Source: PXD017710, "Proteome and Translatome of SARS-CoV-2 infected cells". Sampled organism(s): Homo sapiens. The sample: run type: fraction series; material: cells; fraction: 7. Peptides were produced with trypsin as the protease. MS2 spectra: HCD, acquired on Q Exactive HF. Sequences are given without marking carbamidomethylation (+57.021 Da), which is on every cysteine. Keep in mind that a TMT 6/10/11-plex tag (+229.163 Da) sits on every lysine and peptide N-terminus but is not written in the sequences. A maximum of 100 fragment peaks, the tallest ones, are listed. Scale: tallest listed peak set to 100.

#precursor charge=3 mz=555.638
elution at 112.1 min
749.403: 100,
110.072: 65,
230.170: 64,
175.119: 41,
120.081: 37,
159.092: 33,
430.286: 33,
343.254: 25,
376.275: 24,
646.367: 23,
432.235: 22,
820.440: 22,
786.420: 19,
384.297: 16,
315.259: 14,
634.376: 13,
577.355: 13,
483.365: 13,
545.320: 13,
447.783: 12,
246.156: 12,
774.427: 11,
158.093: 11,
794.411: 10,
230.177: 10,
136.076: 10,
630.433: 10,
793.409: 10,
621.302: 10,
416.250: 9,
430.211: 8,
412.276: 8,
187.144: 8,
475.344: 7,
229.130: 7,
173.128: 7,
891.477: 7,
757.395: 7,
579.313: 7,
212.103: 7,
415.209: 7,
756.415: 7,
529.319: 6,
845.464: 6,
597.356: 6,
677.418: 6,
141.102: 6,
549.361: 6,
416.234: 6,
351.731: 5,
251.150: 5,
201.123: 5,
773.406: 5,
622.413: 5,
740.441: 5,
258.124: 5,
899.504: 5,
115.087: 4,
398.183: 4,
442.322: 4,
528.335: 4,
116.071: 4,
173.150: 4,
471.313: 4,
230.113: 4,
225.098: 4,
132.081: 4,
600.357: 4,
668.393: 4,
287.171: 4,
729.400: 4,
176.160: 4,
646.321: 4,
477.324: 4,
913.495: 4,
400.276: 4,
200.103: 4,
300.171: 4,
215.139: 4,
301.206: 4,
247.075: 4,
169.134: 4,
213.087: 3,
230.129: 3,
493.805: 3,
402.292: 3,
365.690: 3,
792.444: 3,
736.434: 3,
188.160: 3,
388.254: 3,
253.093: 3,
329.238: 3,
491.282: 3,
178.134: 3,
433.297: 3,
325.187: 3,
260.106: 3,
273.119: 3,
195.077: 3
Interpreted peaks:
F immonium: 120.08
y1-NH3: 158.09
W immonium: 159.09
y1: 175.12
int. TL-CO: 187.14
int. AQ: 200.10
int. QT-H2O: 212.10
int. TL: 215.14
y2-NH3: 229.13
int. QT: 230.11
int. WA-CO: 230.13
whole tag: 230.17
y2: 246.16
int. WA: 258.12
int. LW: 300.17
a1: 315.26
b1: 343.25
a2: 402.29
b2-H2O: 412.28
y3-NH3: 415.21
b2: 430.29
y3: 432.24
y4: 545.32
a3: 549.36
b3: 577.36
b4: 634.38
y5: 646.37
b5: 749.40
y6-H2O: 756.42
y6-NH3: 757.40
y6: 774.43
a6: 792.44
b6: 820.44
y7: 845.46
b7: 891.48
Peptide matches: {"LSFGDAAQTLWAR": "firm, 99%"}
Mods: only the fixed ones; Explained intensity: 57%; Bonds covered: 12 of 12; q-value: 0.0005; Protein match: Disco-interacting protein 2 homolog B (DIP2B, Q9P265); Location: 1422-1434; Species: Homo sapiens; Observed mass: 1663.892 Da; Order not fixed by the main ion series: none